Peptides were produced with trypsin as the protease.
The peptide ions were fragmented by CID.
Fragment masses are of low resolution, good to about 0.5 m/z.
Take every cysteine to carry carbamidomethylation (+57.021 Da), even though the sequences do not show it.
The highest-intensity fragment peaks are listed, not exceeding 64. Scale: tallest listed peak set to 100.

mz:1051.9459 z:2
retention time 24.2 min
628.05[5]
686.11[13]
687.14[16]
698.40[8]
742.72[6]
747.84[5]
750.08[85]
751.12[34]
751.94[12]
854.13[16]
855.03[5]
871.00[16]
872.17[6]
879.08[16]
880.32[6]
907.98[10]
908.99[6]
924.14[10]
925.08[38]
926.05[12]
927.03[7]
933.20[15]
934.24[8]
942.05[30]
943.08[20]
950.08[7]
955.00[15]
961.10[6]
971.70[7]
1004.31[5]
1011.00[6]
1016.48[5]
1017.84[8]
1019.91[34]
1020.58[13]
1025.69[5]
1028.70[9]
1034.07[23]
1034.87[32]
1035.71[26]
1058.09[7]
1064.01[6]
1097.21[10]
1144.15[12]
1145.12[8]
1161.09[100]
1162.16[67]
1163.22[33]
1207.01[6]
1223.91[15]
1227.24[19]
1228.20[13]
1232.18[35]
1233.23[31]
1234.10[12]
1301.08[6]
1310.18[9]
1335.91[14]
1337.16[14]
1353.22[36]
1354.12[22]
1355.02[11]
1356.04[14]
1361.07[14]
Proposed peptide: SPAEENNEAPNAEPM(ox)ETEK, probability 99%
PTMs: oxidation on M15
Calculated monoisotopic mass: 2101.8746 Da
Share of listed intensity explained: 53%
Cleavages seen: 6 of 18
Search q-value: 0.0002
Measured neutral mass: 2101.877 Da
Interpreted peaks:
  628.05 b6
  750.08 y6
  751.12 y6 M+1
  871.00 b8
  872.17 b8 M+1
  879.08 y7
  924.14 y16(2+) or b9-H2O
  925.08 b9-NH3
  926.05 b9-NH3 M+1
  942.05 b9
  943.08 b9 M+1
  950.08 y8
  1144.15 y10-NH3
  1145.12 y10-NH3 M+1
  1161.09 y10
  1162.16 y10 M+1
  1232.18 y11
  1233.23 y11 M+1
  1353.22 b13
  1354.12 b13 M+1